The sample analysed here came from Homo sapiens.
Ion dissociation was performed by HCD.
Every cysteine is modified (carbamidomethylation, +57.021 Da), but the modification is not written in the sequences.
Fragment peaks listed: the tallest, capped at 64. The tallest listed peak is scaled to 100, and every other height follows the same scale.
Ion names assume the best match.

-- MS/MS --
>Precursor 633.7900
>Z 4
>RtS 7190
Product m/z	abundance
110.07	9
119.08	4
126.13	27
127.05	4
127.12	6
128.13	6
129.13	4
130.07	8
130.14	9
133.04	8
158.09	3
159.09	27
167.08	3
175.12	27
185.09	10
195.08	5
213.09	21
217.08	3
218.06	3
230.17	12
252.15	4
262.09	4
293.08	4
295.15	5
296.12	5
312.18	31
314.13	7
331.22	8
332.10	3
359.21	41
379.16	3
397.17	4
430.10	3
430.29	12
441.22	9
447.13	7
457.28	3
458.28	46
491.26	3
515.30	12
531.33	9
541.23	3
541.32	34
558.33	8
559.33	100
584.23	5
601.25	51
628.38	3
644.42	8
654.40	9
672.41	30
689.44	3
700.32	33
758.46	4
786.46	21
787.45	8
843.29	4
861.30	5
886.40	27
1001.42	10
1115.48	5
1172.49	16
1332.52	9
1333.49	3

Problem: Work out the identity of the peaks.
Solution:
m/z 175.12: y1
m/z 312.18: y2
m/z 441.22: y3
m/z 601.25: y4
m/z 700.32: y5
m/z 886.40: y6
m/z 1001.42: y7
m/z 1115.48: y8
m/z 1172.49: y9
m/z 1332.52: y10
m/z 158.09: y1-NH3
m/z 295.15: y2-NH3
m/z 584.23: y4-NH3
m/z 296.12: int. PDT-H2O
m/z 314.13: int. PDT
m/z 332.10: int. CGN
m/z 447.13: int. CGND
m/z 110.07: immonium H
m/z 133.04: immonium C(cam)
m/z 159.09: immonium W

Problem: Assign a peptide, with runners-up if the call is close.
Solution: TKEVTINPDTTCGNDWVCEHR
Assignment confidence: 0.99

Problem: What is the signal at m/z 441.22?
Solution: mz=441.22; ion=y3; description=the last 3 residues (EHR), charge 1+

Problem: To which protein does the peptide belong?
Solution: Alpha-amylase 1A (AMY1A, P0DUB6), residues 382 to 402 (shared; other genes: 2).

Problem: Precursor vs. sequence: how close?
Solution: Since the calculated m/z is 633.7865, the error works out to +5.5 ppm.